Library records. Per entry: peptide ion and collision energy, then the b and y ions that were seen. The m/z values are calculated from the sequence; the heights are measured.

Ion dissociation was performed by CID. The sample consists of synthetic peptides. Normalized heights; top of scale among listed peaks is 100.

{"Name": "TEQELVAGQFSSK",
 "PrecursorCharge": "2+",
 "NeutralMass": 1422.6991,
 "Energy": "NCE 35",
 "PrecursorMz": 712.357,
 "moz": [231.098,234.145,321.177,327.166,359.156,362.685,412.219,468.245,488.199,533.282,596.304,597.312,601.283,653.325,661.833,700.351,724.362,771.388,823.431,828.410,936.515,956.468,1065.557,1103.537,1190.569,1193.616,1277.601,1322.659],
 "height": [2,3,9,1,4,1,1,19,8,1,10,30,22,91,1,44,100,43,60,6,20,13,15,14,9,8,4,1],
 "ion": ["b(2)","y(2)","y(3)","y(6)^2+","b(3)","y(7)^2+","y(8)^2+","y(4)","b(4)","y(10)^2+","y(5)","y(11)^2+","b(5)","y(6)","y(12)^2+","b(6)","y(7)","b(7)","y(8)","b(8)","y(9)","b(9)","y(10)","b(10)","b(11)","y(11)","b(12)","y(12)"]}

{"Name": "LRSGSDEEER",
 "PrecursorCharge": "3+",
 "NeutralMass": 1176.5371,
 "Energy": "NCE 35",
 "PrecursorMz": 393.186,
 "moz": [152.584,175.119,179.116,207.627,217.106,251.143,270.192,281.627,304.162,308.656,339.140,357.224,373.177,382.656,411.167,414.246,433.204,437.699,454.683,501.278,502.220,532.734,562.247,616.305,677.274,745.348,764.306,874.390,908.359],
 "height": [1,17,1,2,5,6,16,11,50,66,30,4,100,10,9,8,100,35,14,24,17,6,30,27,5,9,1,1,1],
 "ion": ["y(2)^2+","y(1)","b(3)^2+","b(4)^2+","y(3)^2+","b(5)^2+","b(2)","y(4)^2+","y(2)","b(6)^2+","y(5)^2+","b(3)","b(7)^2+","y(6)^2+","y(7)^2+","b(4)","y(3)","b(8)^2+","y(8)^2+","b(5)","b(9)^2+","y(9)^2+","y(4)","b(6)","y(5)","b(7)","y(6)","b(8)","y(8)"]}

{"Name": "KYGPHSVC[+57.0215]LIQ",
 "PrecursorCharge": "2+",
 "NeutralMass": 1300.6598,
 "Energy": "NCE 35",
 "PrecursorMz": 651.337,
 "moz": [260.160,292.153,292.166,349.187,373.245,385.203,446.240,465.219,477.247,521.761,533.275,578.303,583.299,587.290,632.344,670.331,719.376,769.399,856.435,929.430,953.487,1010.509,1042.514,1155.598,1173.572],
 "height": [17,1,1,1,2,2,1,5,58,21,4,96,6,26,16,2,3,4,3,4,2,4,42,100,6],
 "ion": ["y(2)","b(5)^2+","b(2)","b(3)","y(3)","b(7)^2+","b(4)","b(8)^2+","y(8)^2+","b(9)^2+","y(4)","b(10)^2+","b(5)","y(10)^2+","y(5)","b(6)","y(6)","b(7)","y(7)","b(8)","y(8)","y(9)","b(9)","b(10)","y(10)"]}

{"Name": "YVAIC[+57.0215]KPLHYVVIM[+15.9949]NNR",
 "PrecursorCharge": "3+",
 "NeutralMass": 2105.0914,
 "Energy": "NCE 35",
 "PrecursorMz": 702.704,
 "moz": [263.139,289.162,332.166,334.176,368.197,403.205,416.723,431.234,447.260,473.265,512.766,541.794,550.240,581.295,607.291,623.326,663.324,672.860,686.364,722.394,735.386,750.411,762.393,778.937,830.427,832.439,852.454,861.461,886.969,909.476,922.487,945.523,966.497,972.021,1024.524,1082.582,1161.583,1245.645,1274.667,1371.720,1443.782],
 "height": [9,2,1,10,2,3,1,1,3,2,2,9,9,9,4,16,19,13,19,10,2,7,24,5,38,2,5,22,24,3,100,5,4,3,11,7,1,1,1,2,1],
 "ion": ["b(2)","y(2)","y(5)^2+","b(3)","b(6)^2+","y(3)","b(7)^2+","y(7)^2+","b(4)","b(8)^2+","y(8)^2+","b(9)^2+","y(4)","y(9)^2+","b(5)","b(10)^2+","y(5)","b(11)^2+","y(11)^2+","b(12)^2+","b(6)","y(12)^2+","y(6)","b(13)^2+","y(13)^2+","b(7)","b(14)^2+","y(7)","y(14)^2+","b(15)^2+","y(15)^2+","b(8)","b(16)^2+","y(16)^2+","y(8)","b(9)","y(9)","b(10)","y(10)","y(11)","b(12)"]}

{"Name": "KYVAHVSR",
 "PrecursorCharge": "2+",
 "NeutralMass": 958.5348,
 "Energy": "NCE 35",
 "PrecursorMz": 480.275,
 "moz": [175.119,231.639,249.643,262.151,285.161,292.166,300.169,334.696,361.219,391.234,393.219,416.227,462.271,498.278,569.315,599.330,668.384,698.398,785.430,831.447],
 "height": [8,1,1,5,3,4,2,1,4,8,7,26,100,22,15,8,22,2,5,31],
 "ion": ["y(1)","b(4)^2+","y(4)^2+","y(2)","y(5)^2+","b(2)","b(5)^2+","y(6)^2+","y(3)","b(3)","b(7)^2+","y(7)^2+","b(4)","y(4)","y(5)","b(5)","y(6)","b(6)","b(7)","y(7)"]}

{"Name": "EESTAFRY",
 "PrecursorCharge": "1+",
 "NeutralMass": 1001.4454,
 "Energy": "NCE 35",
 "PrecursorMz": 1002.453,
 "moz": [338.182,346.124,447.172,485.251,518.209,556.288,657.336,665.278,744.367,821.379,873.410],
 "height": [1,1,1,4,2,5,5,2,100,46,55],
 "ion": ["y(2)","b(3)","b(4)","y(3)","b(5)","y(4)","y(5)","b(6)","y(6)","b(7)","y(7)"]}